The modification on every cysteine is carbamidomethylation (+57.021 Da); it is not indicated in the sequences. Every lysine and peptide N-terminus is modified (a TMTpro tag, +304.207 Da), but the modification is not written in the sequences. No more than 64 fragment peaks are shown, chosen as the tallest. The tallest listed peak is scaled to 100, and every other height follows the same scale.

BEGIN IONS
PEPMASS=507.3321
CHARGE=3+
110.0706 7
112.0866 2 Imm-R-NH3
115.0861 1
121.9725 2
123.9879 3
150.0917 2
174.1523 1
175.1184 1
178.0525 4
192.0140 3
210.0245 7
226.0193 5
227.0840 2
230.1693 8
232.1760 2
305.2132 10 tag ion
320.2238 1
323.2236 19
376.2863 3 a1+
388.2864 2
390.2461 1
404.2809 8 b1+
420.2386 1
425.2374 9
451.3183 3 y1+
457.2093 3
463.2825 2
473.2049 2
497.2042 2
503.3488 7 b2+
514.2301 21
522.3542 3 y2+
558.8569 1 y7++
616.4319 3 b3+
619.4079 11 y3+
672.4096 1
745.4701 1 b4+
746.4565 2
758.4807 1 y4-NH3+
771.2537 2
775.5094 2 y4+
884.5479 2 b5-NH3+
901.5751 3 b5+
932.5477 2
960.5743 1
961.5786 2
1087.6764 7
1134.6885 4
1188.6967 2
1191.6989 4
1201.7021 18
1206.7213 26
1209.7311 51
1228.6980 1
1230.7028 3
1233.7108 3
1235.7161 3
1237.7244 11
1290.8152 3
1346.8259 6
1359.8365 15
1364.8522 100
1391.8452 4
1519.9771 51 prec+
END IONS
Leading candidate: VVIERPAK
Assignment confidence: fairly high
Close rivals: none found
Modified residues: only the fixed ones | Calculated monoisotopic mass: 1518.9743 Da | Share of listed intensity explained: 22% | Cleavages seen: 7 of 7 | Observed mass: 1518.974 Da

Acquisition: The digestion used trypsin. Mass spectrometer: Orbitrap Exploris 480. Charge deconvolution was applied to those fragments whose charge was readable.